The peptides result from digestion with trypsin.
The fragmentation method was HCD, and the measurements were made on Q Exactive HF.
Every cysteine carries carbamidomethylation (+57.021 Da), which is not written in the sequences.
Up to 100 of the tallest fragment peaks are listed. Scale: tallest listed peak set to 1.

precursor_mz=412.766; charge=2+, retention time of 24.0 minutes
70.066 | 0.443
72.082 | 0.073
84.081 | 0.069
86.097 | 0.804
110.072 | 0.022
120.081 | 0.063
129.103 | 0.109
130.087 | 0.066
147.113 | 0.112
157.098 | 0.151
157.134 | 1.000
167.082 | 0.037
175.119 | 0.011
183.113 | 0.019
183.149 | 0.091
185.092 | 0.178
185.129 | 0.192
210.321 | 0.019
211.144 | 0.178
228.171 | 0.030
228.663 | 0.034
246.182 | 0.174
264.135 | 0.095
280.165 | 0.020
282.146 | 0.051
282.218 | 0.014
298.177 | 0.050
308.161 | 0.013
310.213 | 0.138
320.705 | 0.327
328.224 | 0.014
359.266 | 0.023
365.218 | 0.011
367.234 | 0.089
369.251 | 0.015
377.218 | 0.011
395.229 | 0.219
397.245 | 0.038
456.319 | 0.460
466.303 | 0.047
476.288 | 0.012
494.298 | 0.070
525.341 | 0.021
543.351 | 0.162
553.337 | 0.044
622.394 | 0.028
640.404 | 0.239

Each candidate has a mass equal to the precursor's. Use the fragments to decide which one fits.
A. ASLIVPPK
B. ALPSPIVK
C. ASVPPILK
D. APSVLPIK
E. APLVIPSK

Choose B, ALPSPIVK.

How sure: very strong, 99%
Assignments: 70.066 (P immonium) | 72.082 (V immonium) | 84.081 (K-NH3 immonium) | 86.097 (L/I immonium) | 129.103 (y1-H2O+) | 130.087 (y1-NH3+) | 147.113 (y1+) | 157.098 (int. PS-CO) | 157.134 (a2+) | 167.082 (int. PS-H2O) | 183.149 (int. LP-CO) | 185.092 (int. PS) | 185.129 (b2+) | 211.144 (int. LP) | 228.171 (y2-H2O+) | 228.663 (y4++) | 246.182 (y2+) | 264.135 (int. PSP-H2O) | 280.165 (int. LPS-H2O) | 282.146 (int. PSP) | 298.177 (int. LPS) | 310.213 (int. PIV) | 320.705 (y6++) | 359.266 (y3+) | 395.229 (int. LPSP) | 397.245 (int. SPIV) | 456.319 (y4+) | 494.298 (int. PSPIV) | 525.341 (y5-H2O+) | 543.351 (y5+) | 622.394 (y6-H2O+) | 640.404 (y6+)